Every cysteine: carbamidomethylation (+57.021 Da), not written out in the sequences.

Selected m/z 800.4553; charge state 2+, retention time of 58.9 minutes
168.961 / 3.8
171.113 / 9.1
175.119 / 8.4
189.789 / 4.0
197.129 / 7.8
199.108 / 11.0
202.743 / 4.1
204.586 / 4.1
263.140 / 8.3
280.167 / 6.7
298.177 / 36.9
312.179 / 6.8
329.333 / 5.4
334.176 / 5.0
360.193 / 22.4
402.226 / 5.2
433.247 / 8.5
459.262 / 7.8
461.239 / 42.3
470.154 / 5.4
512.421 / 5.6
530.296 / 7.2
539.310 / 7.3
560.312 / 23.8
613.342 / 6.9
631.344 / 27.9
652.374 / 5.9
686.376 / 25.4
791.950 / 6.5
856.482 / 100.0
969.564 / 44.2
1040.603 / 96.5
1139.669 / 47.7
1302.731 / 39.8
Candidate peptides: {"TPVYVALGIFVQHR": "very strong, 99%"}
Molecular formula: C76H118N20O18
Precursor mass error: +1.7 ppm
Share of listed intensity explained: 93%
From protein: 5'-AMP-activated protein kinase subunit gamma-1 (PRKAG1, P54619)
Taxon: Homo sapiens
Observed mass: 1598.896 Da
Residues whose order the peaks leave open: T1-P2, G8-I9, V11-Q12
Fragment assignments:
168.961 / 3.8 ?
171.113 / 9.1 a2
175.119 / 8.4 y1
189.789 / 4.0 ?
197.129 / 7.8 int PV
199.108 / 11.0 b2
202.743 / 4.1 ?
204.586 / 4.1 ?
263.140 / 8.3 int VY
280.167 / 6.7 b3-H2O
298.177 / 36.9 b3
312.179 / 6.8 y2
329.333 / 5.4 ?
334.176 / 5.0 int YVA
360.193 / 22.4 int PVY
402.226 / 5.2 ?
433.247 / 8.5 a4
459.262 / 7.8 int PVYV
461.239 / 42.3 b4
470.154 / 5.4 ?
512.421 / 5.6 ?
530.296 / 7.2 int PVYVA
539.310 / 7.3 y4
560.312 / 23.8 b5
613.342 / 6.9 b6-H2O
631.344 / 27.9 b6
652.374 / 5.9 ?
686.376 / 25.4 y5
791.950 / 6.5 prec-NH3^2
856.482 / 100.0 y7
969.564 / 44.2 y8
1040.603 / 96.5 y9
1139.669 / 47.7 y10
1302.731 / 39.8 y11

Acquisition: The sample material stems from Homo sapiens. Precursor fragmentation: HCD.